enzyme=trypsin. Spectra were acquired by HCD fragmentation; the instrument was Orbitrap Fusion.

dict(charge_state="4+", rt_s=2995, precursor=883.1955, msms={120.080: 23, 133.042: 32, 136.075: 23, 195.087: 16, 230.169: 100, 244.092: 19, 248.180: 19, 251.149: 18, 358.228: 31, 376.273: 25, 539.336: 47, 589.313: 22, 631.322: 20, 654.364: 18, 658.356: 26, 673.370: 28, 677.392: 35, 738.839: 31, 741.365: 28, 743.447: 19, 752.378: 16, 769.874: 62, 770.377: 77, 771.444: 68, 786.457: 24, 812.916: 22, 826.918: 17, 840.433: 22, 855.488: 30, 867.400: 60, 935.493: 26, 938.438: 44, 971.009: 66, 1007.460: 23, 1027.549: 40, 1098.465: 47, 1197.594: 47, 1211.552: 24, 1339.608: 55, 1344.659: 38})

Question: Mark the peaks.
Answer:
mz,ion
376.273,y1 +K(tmt)
539.336,y2 +Y
654.364,y3 +D
677.392,y7++
935.493,y11++
971.009,y12++ +A
1027.549,y13++ +L
589.313,b4
752.378,b5 +Y
867.400,b6 +D
938.438,b7 +A
1098.465,b8 +C(cam)
1211.552,b9 +L
1339.608,b10 +Q
738.839,b11++ +H
244.092,internal-QD
251.149,internal-HL
133.042,immonium C(cam)
136.075,immonium Y
230.169,whole tag

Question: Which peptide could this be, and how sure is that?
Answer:
  (tmt)-TSGNYDAC(cam)LQHLAC(cam)LQDINK(tmt)DDYK(tmt), confident, 99%

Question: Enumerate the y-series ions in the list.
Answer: y1, y2, y3, y7, y11, y12 and y13.

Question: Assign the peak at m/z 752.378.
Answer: m/z 752.378 is due to b5, that is, the first 5 residues (TSGNY), charge 1+.